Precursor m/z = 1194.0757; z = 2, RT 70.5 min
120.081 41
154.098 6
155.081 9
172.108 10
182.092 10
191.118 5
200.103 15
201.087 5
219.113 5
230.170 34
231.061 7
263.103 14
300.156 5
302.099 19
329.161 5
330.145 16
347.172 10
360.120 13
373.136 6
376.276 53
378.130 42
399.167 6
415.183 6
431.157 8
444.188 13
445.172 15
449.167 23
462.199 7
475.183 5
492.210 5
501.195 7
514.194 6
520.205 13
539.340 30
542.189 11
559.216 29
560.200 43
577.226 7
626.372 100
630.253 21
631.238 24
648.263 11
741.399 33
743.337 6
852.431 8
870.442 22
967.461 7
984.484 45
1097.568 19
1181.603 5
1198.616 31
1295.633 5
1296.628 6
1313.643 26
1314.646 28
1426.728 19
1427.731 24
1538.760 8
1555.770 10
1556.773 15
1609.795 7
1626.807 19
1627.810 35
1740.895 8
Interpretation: QAFDDAIAELDTLNEDSYK(tmt)
Assignment confidence: almost certain
Could also be: nothing close
Precursor mass error: -0.4 ppm
Share of listed intensity explained: 90%
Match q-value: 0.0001
Protein: 14-3-3 protein eta (Ywhah, P68510)
Precursor neutral mass: 2386.137 Da
Order not shown by the fragments: Q1-A2
Assignments:
120.081 41 imm. F
154.098 6 ?
155.081 9 ?
172.108 10 a2
182.092 10 b2-H2O
191.118 5 int. AF-CO
200.103 15 b2
201.087 5 int. AE
219.113 5 int. AF
230.170 34 tag ion
231.061 7 int. DD
263.103 14 int. FD
300.156 5 int. DAI
302.099 19 int. DDA
329.161 5 b3-H2O
330.145 16 b3-NH3
347.172 10 b3
360.120 13 ?
373.136 6 ?
376.276 53 y1
378.130 42 int. FDD
399.167 6 ?
415.183 6 int. DDAI
431.157 8 ?
444.188 13 b4-H2O
445.172 15 b4-NH3
449.167 23 int. AFDD
462.199 7 b4
475.183 5 ?
492.210 5 ?
501.195 7 ?
514.194 6 ?
520.205 13 ?
539.340 30 y2
542.189 11 ?
559.216 29 b5-H2O
560.200 43 b5-NH3
577.226 7 b5
626.372 100 y3
630.253 21 b6-H2O
631.238 24 b6-NH3
648.263 11 b6
741.399 33 y4
743.337 6 b7-H2O
852.431 8 y5-H2O
870.442 22 y5
967.461 7 y6-NH3
984.484 45 y6
1097.568 19 y7
1181.603 5 ?
1198.616 31 y8
1295.633 5 y9-H2O
1296.628 6 y9-NH3
1313.643 26 y9
1314.646 28 y9 13C
1426.728 19 y10
1427.731 24 y10 13C
1538.760 8 ?
1555.770 10 y11
1556.773 15 y11 13C
1609.795 7 y12-NH3
1626.807 19 y12
1627.810 35 y12 13C
1740.895 8 ?

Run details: The specimen is from Mus musculus. Sample details: run type: fraction series; material: liver; genotype: Hlcs floxed; time: 24 h fasted; tmt mix: eGFP-injected control and iCre-injected Hlcs liver knockout; fraction: 10. Proteins were subjected to digestion with trypsin. The instrument was Orbitrap Fusion Lumos, and the fragmentation method was HCD.